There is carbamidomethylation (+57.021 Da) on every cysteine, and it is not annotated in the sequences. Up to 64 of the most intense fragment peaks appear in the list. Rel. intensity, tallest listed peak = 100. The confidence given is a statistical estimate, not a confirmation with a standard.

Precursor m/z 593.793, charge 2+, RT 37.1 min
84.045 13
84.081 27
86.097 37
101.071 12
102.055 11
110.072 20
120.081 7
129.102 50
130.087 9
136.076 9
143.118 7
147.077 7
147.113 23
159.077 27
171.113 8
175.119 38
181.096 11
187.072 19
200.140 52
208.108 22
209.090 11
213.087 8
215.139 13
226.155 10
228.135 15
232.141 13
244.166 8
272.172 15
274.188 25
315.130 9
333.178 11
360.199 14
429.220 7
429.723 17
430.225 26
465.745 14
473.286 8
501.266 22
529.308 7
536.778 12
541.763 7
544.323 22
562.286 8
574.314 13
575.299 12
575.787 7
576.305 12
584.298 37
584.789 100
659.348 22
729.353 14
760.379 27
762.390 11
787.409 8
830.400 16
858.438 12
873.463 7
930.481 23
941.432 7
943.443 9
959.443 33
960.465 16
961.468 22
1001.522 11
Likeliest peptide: QPSSQDALQGR
ID confidence: very strong, 99%
Also possible: nothing close
Calculated monoisotopic mass: 1185.5738 Da; Intensity explained: 31%; Bond coverage: 8 of 10; From protein: Inactive tyrosine-protein kinase 7 (PTK7, Q13308); Protein's organism: Homo sapiens; Observed mass: 1185.571 Da
Fragment ions: parent-H2O++ 584.79; y1 175.12; imm(L/I) 86.10; y6 659.35; b2-H2O 208.11; y5 544.32; y9 961.47; y3 360.20; y2 232.14; imm(Q-NH3) 84.05; a1 101.07; b2-NH3 209.09; internal QDA 315.13; y7 787.41; y4 473.29

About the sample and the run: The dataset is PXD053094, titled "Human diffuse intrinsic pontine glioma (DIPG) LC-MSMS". Sample: Homo sapiens. Sample details: material: anti-Flag immunoprecipitate from whole-cell lysate; extract: Flag affinity pull-down, SDS-PAGE gel bands. The proteins were cleaved with trypsin. Instrument: Q Exactive HF, HCD.